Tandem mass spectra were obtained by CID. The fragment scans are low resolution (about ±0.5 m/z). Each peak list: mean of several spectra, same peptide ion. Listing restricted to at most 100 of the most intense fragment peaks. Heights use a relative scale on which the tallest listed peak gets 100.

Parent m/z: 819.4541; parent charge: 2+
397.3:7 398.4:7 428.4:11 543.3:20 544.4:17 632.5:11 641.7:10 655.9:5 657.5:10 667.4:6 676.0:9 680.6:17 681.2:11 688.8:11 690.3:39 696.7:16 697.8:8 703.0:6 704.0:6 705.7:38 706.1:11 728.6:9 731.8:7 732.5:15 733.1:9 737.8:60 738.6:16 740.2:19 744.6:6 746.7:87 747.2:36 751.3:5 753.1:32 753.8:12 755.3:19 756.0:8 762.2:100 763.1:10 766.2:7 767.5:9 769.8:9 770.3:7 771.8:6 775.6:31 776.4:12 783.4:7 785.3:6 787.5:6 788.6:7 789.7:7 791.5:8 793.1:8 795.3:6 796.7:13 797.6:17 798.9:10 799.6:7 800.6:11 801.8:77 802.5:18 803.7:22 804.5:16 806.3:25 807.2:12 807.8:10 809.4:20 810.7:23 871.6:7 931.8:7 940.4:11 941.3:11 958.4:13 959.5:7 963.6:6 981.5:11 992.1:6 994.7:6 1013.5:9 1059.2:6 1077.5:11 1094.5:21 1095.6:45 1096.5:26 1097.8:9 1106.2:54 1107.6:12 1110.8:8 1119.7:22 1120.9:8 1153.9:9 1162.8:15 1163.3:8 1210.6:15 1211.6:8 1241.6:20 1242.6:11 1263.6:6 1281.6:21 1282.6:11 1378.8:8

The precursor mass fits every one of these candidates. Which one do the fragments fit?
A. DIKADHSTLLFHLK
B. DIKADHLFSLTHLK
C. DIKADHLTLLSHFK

DIKADHSTLLFHLK, choice A. The number of matched b and y ions is 22 for A, 17 for B and 15 for C.

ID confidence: confident
Peak annotations:
  762.2 y13++
  746.7 b13++
  1095.6 y9
  705.7 y12++
  1096.5 y9 iso1
  810.7 p-H2O++
  1094.5 b10
  1281.6 y11
  1241.6 b11
  543.3 b5
  1210.6 y10
  958.4 y8
  1077.5 b10-NH3 or y9-H2O
  428.4 b4
  981.5 b9
  1242.6 b11 iso1
  1282.6 y11 iso1
  657.5 y5
  767.5 b7
  1211.6 y10 iso1
  1378.8 b12
  959.5 y8 iso1
  397.3 y3
  770.3 y6
  871.6 y7
  1263.6 y11-H2O
  963.6 b9-H2O